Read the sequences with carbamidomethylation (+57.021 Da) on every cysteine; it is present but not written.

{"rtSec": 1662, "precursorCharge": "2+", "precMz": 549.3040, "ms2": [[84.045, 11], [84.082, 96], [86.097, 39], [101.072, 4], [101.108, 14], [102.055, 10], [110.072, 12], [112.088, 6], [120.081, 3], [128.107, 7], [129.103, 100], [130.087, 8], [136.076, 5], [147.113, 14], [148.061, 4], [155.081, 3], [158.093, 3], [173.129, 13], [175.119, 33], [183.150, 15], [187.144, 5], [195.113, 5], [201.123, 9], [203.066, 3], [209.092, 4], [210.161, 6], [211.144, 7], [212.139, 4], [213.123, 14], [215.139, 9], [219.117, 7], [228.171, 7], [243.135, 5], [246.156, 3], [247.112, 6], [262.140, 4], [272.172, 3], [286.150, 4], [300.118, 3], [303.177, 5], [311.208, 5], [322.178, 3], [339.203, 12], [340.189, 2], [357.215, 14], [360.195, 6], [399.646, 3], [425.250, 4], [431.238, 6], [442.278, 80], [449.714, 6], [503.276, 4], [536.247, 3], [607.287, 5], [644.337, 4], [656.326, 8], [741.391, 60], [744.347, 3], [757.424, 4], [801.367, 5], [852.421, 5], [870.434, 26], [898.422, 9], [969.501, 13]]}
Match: KVEPSDPVAR (high, 99%)
Precursor error: +5.3 ppm
Matched intensity: 53%
Backbone bonds with an ion: 7 of 9
Protein's organism: Homo sapiens
Measured neutral mass: 1096.593 Da
Order taken from the database: S5-D6, P7-V8
Fragment annotation: 84.045 imm. E-H2O, 84.082 imm. K-NH3, 101.108 a1, 102.055 imm. E, 112.088 imm. R-NH3, 158.093 y1-NH3, 175.119 y1, 210.161 b2-H2O, 211.144 b2-NH3, 228.171 b2, 246.156 y2, 300.118 int(PSD), 339.203 b3-H2O, 340.189 b3-NH3, 357.215 b3, 425.250 y4-NH3, 442.278 y4, 644.337 y6, 656.326 b6, 741.391 y7, 852.421 y8-H2O, 870.434 y8, 969.501 y9

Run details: In terms of species, the sample is from Homo sapiens. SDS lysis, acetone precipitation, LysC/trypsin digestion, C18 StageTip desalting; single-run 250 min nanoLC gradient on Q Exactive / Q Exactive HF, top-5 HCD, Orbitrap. The sample: material: cell line; strain: HEYA8. Proteins were digested with trypsin. Precursor fragmentation: HCD.